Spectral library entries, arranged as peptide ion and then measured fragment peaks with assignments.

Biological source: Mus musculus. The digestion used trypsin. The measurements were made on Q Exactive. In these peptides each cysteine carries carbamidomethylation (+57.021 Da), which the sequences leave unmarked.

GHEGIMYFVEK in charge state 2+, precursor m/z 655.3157
130.087 13 y1-NH3
136.076 20 imm. Y
147.113 15 y1
150.066 11
167.093 29 a2
178.061 34
195.079 5
195.088 100 b2
197.129 11
235.144 12
240.134 13
244.129 48
258.145 37 y2-H2O
276.155 15 y2
295.112 4 internal-MY
306.119 12 b3-H2O
311.215 9
324.130 24 b3
375.222 17 y3
381.151 19 b4
431.203 5
442.180 5 internal-MYF
466.240 10 a5
494.234 11 b5
522.292 14 y4
590.240 9
625.275 12 b6
637.799 11
685.355 6 y5
746.440 11
753.302 9
770.330 4 b7-H2O
788.340 15 b7
816.396 14 y6
929.482 10 y7
935.407 20 b8
986.500 16 y8
1047.568 4
1097.532 5 y9-H2O
1115.544 23 y9
Probability correct: 99%

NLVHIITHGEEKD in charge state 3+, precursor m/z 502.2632
136.076 25
141.103 23
155.118 10
166.061 9
175.119 9
178.134 10
183.113 20
200.139 100 a2
220.108 19
223.156 35 internal-HI-CO
228.134 34 b2
237.135 41 internal-VH
239.114 8 internal-TH
240.134 22 internal-EK-H2O
251.150 11 internal-HI
258.145 8 internal-EK
262.140 11 y2
275.126 28
329.167 9
350.218 27 internal-LVH
354.710 9
355.213 9
358.161 9
373.171 10 y3-H2O
393.532 23 y10+++
411.247 8
425.179 8 internal-THGE
426.555 9 y11+++
464.262 10 b4
521.266 11 y9++
577.247 28 y5
577.346 8 b5
589.794 26 y10++
612.366 9
708.417 12
714.305 19 y6
766.441 9
815.353 22 y7
928.438 46 y8
1041.521 28 y9
Probability correct: 99%

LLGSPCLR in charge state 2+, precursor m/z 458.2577
173.129 2
175.119 5 y1
183.149 4
185.165 3
199.180 25 a2
201.124 2
227.175 8 b2
229.118 3
258.090 3 internal-PC
322.188 4
371.175 3 internal-PCL
528.260 5 y4-NH3
545.288 15 y4
632.319 4 y5
689.340 100 y6
701.428 5
802.423 19 y7
Probability correct: 99%

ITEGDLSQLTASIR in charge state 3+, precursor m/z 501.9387
175.119 26 y1
187.144 8 a2
194.846 4
197.129 6 b2-H2O
201.123 4 internal-LS
203.103 4 internal-TE-CO
215.139 6 b2
216.098 4 internal-SQ
231.098 4 internal-TE
274.187 5
302.097 5 internal-EGD
310.749 4
316.059 5
345.224 8
351.493 4
369.122 6
375.235 15 y3
387.133 17
403.146 5 internal-TEGD
446.271 31 y4
467.322 5
474.267 18
484.203 5
485.332 21
516.231 17 b5
547.319 100 y5
547.357 6
587.351 28
660.403 30 y6
875.494 7 y8
876.495 7 y8 isotope
903.360 6
Probability correct: 99%